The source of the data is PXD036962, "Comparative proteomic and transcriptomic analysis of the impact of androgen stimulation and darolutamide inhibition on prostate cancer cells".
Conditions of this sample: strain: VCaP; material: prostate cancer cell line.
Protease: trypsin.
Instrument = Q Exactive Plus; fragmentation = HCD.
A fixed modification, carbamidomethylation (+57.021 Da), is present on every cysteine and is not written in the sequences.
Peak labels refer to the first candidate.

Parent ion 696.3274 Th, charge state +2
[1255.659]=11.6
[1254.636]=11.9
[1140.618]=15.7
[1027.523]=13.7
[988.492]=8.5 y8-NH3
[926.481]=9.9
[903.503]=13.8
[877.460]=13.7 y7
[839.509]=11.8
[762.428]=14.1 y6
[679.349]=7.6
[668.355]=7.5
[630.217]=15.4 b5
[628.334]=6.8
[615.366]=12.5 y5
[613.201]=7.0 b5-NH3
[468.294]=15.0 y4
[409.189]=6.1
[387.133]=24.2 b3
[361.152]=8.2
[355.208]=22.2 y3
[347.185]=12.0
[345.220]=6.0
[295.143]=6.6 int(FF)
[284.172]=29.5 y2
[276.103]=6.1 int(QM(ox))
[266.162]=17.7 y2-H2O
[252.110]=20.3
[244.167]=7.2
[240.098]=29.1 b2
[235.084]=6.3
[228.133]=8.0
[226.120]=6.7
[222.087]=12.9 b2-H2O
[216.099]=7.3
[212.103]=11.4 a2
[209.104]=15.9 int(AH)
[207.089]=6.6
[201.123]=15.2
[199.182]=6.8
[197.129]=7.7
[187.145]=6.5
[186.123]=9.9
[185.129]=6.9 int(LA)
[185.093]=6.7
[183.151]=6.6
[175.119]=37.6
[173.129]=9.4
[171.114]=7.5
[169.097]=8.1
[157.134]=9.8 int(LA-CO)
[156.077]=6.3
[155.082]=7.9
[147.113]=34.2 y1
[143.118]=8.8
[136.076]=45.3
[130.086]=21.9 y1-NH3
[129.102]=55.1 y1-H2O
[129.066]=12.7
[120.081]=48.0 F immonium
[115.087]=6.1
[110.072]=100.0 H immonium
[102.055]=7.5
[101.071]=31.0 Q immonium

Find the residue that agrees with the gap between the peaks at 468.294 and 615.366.
The step is 147.072; phenylalanine (F) has residue mass 147.068 and matches it.

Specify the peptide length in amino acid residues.
It contains 11 residues.

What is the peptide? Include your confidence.
(pyro)-QQM(ox)QDFFLAHK [99%]

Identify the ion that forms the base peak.
Ion H immonium is the peak at m/z 110.072: the immonium ion of histidine.

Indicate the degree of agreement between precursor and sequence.
That is an error of +4.5 ppm, since the calculated m/z is 696.3243.